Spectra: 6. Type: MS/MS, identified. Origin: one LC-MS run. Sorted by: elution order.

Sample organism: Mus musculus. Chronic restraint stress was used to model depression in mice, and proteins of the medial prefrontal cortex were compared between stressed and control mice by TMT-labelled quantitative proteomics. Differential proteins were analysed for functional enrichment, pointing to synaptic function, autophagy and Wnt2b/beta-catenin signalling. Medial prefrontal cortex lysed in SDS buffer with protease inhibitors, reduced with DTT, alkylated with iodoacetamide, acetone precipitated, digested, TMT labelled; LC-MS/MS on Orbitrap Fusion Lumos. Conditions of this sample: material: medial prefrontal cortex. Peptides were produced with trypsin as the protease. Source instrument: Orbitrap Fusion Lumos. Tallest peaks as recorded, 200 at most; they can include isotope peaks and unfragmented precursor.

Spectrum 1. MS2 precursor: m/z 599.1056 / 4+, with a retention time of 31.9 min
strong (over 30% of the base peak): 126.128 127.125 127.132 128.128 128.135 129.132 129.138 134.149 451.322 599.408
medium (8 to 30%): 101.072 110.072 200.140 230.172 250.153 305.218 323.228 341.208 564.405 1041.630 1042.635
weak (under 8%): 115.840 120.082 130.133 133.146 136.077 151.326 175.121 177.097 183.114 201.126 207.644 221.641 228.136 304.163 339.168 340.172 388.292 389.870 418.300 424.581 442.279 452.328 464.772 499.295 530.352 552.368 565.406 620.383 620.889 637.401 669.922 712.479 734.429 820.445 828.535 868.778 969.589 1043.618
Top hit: (+304.21)-HGLSLDQVVLHRPGEK(+304.21)
Probability: 90%
Intensity explained: 71%
Order not fixed by the main ion series: L3-Q7, V9-R12, P13-E15
Fragment ions:
| m/z | ion |
|---|---|
| 101.072 | immonium Q |
| 110.072 | immonium H |
| 126.128 | reporter |
| 127.125 | reporter |
| 127.132 | reporter |
| 128.128 | reporter |
| 128.135 | reporter |
| 129.132 | reporter |
| 129.138 | reporter |
| 130.133 | reporter |
| 133.146 | reporter |
| 134.149 | reporter |
| 221.641 | b1++ |
| 250.153 | b2++ |
| 305.218 | cleaved tag |
| 341.208 | b4-H2O++ |
| 442.279 | b1+ |
| 451.322 | y1+ |
| 452.328 | y1+ 13C |
| 499.295 | b2+ |
| 620.383 | y8++ |
| 620.889 | y8++ 13C |
| 669.922 | y9++ |
| 734.429 | y4+ |

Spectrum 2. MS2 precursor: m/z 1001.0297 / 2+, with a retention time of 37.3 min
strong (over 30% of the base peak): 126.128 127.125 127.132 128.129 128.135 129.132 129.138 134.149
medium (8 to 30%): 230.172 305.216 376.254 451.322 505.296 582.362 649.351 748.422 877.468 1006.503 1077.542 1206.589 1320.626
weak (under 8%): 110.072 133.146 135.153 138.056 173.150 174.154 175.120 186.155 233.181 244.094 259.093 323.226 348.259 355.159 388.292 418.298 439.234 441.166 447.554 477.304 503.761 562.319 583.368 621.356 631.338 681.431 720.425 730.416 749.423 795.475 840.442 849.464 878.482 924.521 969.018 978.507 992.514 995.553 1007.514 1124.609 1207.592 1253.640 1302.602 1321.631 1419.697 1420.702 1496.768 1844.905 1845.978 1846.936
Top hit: (+304.21)-AEGSVEEAENVMK(+304.21)
Probability: 99%
Intensity explained: 94%
Order not fixed by the main ion series: none
Fragment ions:
| m/z | ion |
|---|---|
| 126.128 | reporter |
| 127.125 | reporter |
| 127.132 | reporter |
| 128.129 | reporter |
| 128.135 | reporter |
| 129.132 | reporter |
| 129.138 | reporter |
| 133.146 | reporter |
| 134.149 | reporter |
| 135.153 | reporter |
| 244.094 | EN internal |
| 259.093 | EE internal |
| 305.216 | cleaved tag |
| 348.259 | a1+ |
| 376.254 | b1+ |
| 451.322 | y1+ |
| 477.304 | a2+ |
| 505.296 | b2+ |
| 562.319 | b3+ |
| 582.362 | y2+ |
| 583.368 | y2+ 13C |
| 621.356 | a4+ |
| 631.338 | b4-H2O+ |
| 649.351 | b4+ |
| 681.431 | y3+ |
| 720.425 | a5+ |
| 730.416 | b5-H2O+ |
| 748.422 | b5+ |
| 749.423 | b5+ 13C |
| 795.475 | y4+ |
| 849.464 | a6+ |
| 877.468 | b6+ |
| 924.521 | y5+ |
| 978.507 | a7+ |
| 992.514 | prec-NH3++ |
| 995.553 | y6+ |
| 1006.503 | b7+ |
| 1007.514 | b7+ 13C |
| 1077.542 | b8+ |
| 1124.609 | y7+ |
| 1206.589 | b9+ |
| 1207.592 | b9+ 13C |
| 1253.640 | y8+ |
| 1320.626 | b10+ |
| 1321.631 | b10+ 13C |
| 1419.697 | b11+ |
| 1420.702 | b11+ 13C |
| 1496.768 | y11+ |

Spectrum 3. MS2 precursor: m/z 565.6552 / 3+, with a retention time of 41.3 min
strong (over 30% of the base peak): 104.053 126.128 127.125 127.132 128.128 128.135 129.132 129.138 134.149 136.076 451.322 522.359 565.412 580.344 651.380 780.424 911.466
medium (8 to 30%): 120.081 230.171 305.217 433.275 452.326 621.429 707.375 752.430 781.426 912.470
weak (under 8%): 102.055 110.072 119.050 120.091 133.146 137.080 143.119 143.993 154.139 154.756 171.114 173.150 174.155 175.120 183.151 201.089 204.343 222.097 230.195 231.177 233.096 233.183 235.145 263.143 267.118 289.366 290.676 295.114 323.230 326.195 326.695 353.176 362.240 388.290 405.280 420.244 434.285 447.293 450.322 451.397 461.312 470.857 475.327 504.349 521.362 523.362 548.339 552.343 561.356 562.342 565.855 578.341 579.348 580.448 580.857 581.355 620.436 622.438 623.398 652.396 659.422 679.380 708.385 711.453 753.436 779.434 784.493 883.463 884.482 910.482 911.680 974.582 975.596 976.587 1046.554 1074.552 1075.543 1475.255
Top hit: (+304.21)-QFAEMYVAK(+304.21)
Probability: 99%
Intensity explained: 81%
Order not fixed by the main ion series: none
Fragment ions:
| m/z | ion |
|---|---|
| 102.055 | immonium E |
| 104.053 | immonium M |
| 120.081 | immonium F |
| 126.128 | reporter |
| 127.125 | reporter |
| 127.132 | reporter |
| 128.128 | reporter |
| 128.135 | reporter |
| 129.132 | reporter |
| 129.138 | reporter |
| 133.146 | reporter |
| 134.149 | reporter |
| 136.076 | immonium Y |
| 137.080 | immonium Y 13C |
| 143.119 | VA-CO internal |
| 171.114 | VA internal |
| 201.089 | AE internal |
| 235.145 | YV-CO internal |
| 263.143 | YV internal |
| 267.118 | MY-CO internal |
| 295.114 | MY internal |
| 305.217 | cleaved tag |
| 405.280 | a1+ |
| 433.275 | b1+ |
| 451.322 | y1+ |
| 452.326 | y1+ 13C |
| 504.349 | y2-H2O+ |
| 522.359 | y2+ |
| 523.362 | y2+ 13C |
| 552.343 | a2+ |
| 580.344 | b2+ |
| 621.429 | y3+ |
| 622.438 | y3+ 13C |
| 651.380 | b3+ |
| 752.430 | a4+ |
| 753.436 | a4+ 13C |
| 780.424 | b4+ |
| 781.426 | b4+ 13C |
| 784.493 | y4+ |
| 911.466 | b5+ |
| 912.470 | b5+ 13C |

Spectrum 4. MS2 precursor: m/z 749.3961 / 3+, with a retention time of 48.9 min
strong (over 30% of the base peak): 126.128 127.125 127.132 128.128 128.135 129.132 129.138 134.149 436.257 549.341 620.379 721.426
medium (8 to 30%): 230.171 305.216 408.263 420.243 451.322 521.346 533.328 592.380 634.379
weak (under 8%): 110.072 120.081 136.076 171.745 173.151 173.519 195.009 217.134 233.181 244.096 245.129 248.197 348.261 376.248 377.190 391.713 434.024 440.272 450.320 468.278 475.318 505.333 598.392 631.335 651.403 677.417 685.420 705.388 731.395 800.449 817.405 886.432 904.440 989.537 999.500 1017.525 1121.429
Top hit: (+304.21)-YYGESLPFGQDSFK(+304.21)
Probability: 90%
Intensity explained: 63%
Order not fixed by the main ion series: G3-E4, P7-Q10
Fragment ions:
| m/z | ion |
|---|---|
| 120.081 | immonium F |
| 126.128 | reporter |
| 127.125 | reporter |
| 127.132 | reporter |
| 128.128 | reporter |
| 128.135 | reporter |
| 129.132 | reporter |
| 129.138 | reporter |
| 134.149 | reporter |
| 136.076 | immonium Y |
| 305.216 | cleaved tag |
| 451.322 | y1+ |
| 468.278 | b1+ |
| 598.392 | y2+ |
| 631.335 | b2+ |
| 685.420 | y3+ |
| 800.449 | y4+ |
| 817.405 | b4+ |
| 886.432 | b5-H2O+ |
| 904.440 | b5+ |
| 999.500 | b6-H2O+ |
| 1017.525 | b6+ |

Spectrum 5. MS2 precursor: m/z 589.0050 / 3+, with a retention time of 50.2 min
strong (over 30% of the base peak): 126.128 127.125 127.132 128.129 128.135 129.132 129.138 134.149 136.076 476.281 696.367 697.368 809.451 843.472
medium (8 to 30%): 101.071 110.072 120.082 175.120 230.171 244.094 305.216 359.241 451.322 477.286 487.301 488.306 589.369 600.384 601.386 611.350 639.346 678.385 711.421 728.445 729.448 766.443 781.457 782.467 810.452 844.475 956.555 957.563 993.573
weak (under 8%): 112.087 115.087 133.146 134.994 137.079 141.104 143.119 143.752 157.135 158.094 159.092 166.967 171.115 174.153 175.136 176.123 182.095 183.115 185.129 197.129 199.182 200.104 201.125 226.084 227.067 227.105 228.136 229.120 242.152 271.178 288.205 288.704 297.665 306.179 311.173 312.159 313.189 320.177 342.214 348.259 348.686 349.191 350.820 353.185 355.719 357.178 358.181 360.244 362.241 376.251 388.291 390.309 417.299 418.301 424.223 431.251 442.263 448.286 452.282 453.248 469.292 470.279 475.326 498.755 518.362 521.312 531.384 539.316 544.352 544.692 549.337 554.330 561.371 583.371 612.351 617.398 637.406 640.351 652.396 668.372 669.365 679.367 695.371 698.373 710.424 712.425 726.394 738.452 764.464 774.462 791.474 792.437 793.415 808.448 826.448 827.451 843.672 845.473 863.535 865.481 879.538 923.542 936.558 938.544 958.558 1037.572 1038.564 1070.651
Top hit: (+304.21)-GNYGLLDQIQALR
Probability: 99%
Intensity explained: 79%
Order not fixed by the main ion series: none
Fragment ions:
| m/z | ion |
|---|---|
| 101.071 | immonium Q |
| 112.087 | immonium R-NH3 |
| 126.128 | reporter |
| 127.125 | reporter |
| 127.132 | reporter |
| 128.129 | reporter |
| 128.135 | reporter |
| 129.132 | reporter |
| 129.138 | reporter |
| 133.146 | reporter |
| 134.149 | reporter |
| 136.076 | immonium Y |
| 137.079 | immonium Y 13C |
| 143.119 | GL-CO internal |
| 157.135 | AL-CO internal |
| 158.094 | y1-NH3+ |
| 171.115 | GL internal |
| 175.120 | y1+ |
| 176.123 | y1+ 13C |
| 185.129 | AL internal |
| 200.104 | QA internal |
| 201.125 | LD-CO internal |
| 229.120 | LD internal |
| 242.152 | QI internal |
| 244.094 | DQ internal |
| 271.178 | y2-NH3+ |
| 288.205 | y2+ |
| 305.216 | cleaved tag |
| 313.189 | IQA internal |
| 342.214 | y3-NH3+ |
| 357.178 | LDQ internal |
| 358.181 | LDQ internal 13C |
| 359.241 | y3+ |
| 360.244 | y3+ 13C |
| 362.241 | b1+ |
| 448.286 | a2+ |
| 469.292 | y4-H2O+ |
| 470.279 | y4-NH3+ |
| 476.281 | b2+ |
| 477.286 | b2+ 13C |
| 487.301 | y4+ |
| 488.306 | y4+ 13C |
| 600.384 | y5+ |
| 601.386 | y5+ 13C |
| 611.350 | a3+ |
| 612.351 | a3+ 13C |
| 639.346 | b3+ |
| 640.351 | b3+ 13C |
| 668.372 | a4+ |
| 696.367 | b4+ |
| 697.368 | b4+ 13C |
| 698.373 | b4+ 13C2 |
| 711.421 | y6-NH3+ |
| 712.425 | y6-NH3+ 13C |
| 728.445 | y6+ |
| 729.448 | y6+ 13C |
| 781.457 | a5+ |
| 782.467 | a5+ 13C |
| 809.451 | b5+ |
| 810.452 | b5+ 13C |
| 826.448 | y7-NH3+ |
| 827.451 | y7-NH3+ 13C |
| 843.472 | y7+ |
| 844.475 | y7+ 13C |
| 845.473 | y7+ 13C2 |
| 938.544 | y8-H2O+ |
| 956.555 | y8+ |
| 957.563 | y8+ 13C |
| 958.558 | y8+ 13C2 |
| 1037.572 | b7+ |

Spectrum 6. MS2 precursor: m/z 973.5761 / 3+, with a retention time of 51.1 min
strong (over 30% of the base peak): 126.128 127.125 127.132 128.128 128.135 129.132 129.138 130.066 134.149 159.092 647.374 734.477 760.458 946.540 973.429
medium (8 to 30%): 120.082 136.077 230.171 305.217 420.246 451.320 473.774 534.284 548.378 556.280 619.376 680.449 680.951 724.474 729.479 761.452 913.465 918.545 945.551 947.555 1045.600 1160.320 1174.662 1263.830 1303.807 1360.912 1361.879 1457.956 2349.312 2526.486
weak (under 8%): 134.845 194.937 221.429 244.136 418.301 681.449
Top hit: (+304.21)-DNLLWVEWTPPPK(+304.21)PVSK(+304.21)
Probability: 99%
Intensity explained: 80%
Order not fixed by the main ion series: W8-T9, P12-K13, P14-S16
Fragment ions:
| m/z | ion |
|---|---|
| 126.128 | reporter |
| 127.125 | reporter |
| 127.132 | reporter |
| 128.128 | reporter |
| 128.135 | reporter |
| 129.132 | reporter |
| 129.138 | reporter |
| 134.149 | reporter |
| 159.092 | immonium W |
| 305.217 | cleaved tag |
| 420.246 | b1+ |
| 451.320 | y1+ |
| 534.284 | b2+ |
| 619.376 | a3+ |
| 647.374 | b3+ |
| 680.951 | y7++ |
| 681.449 | y7++ 13C |
| 724.474 | PPPK(+304.21) internal |
| 729.479 | y8++ |
| 734.477 | y4+ |
| 760.458 | b4+ |
| 918.545 | a5+ |
| 946.540 | b5+ |
| 1045.600 | b6+ |
| 1174.662 | b7+ |
| 1263.830 | y6+ |
| 1360.912 | y7+ |
| 1457.956 | y8+ |